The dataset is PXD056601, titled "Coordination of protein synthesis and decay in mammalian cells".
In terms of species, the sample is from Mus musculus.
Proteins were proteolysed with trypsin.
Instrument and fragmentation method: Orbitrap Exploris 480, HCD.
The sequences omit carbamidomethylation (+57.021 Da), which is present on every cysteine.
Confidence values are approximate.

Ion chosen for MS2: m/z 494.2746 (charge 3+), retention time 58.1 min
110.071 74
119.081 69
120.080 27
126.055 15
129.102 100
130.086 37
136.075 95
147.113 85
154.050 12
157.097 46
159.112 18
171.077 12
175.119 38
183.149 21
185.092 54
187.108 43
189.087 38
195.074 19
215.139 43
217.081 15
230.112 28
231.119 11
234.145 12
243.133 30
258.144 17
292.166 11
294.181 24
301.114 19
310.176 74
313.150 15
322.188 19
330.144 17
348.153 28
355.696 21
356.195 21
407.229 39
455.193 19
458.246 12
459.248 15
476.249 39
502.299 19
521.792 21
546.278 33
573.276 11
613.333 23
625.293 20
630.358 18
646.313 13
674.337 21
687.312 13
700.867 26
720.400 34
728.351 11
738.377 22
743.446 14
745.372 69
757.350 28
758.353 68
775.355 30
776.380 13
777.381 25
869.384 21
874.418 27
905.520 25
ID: TKHEEILQNLQK 90%
Modified residues: none | Elemental formula: C64H109N19O21 | Calculated mass: 1479.8045 Da | Precursor error: -1.7 ppm | Cleavages seen: 5 of 11 | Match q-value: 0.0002 | Protein's organism: Mus musculus | Order not shown by the fragments: T1-E5, N9-Q11
Identified fragments: [(129.102, "y1-H2O"), (147.113, "y1"), (110.071, "imm. H"), (130.086, "y1-NH3"), (613.333, "y5-NH3"), (738.377, "b6"), (625.293, "b5"), (502.299, "y4"), (630.358, "y5"), (258.144, "y2-NH3"), (313.150, "b5++"), (743.446, "y6")]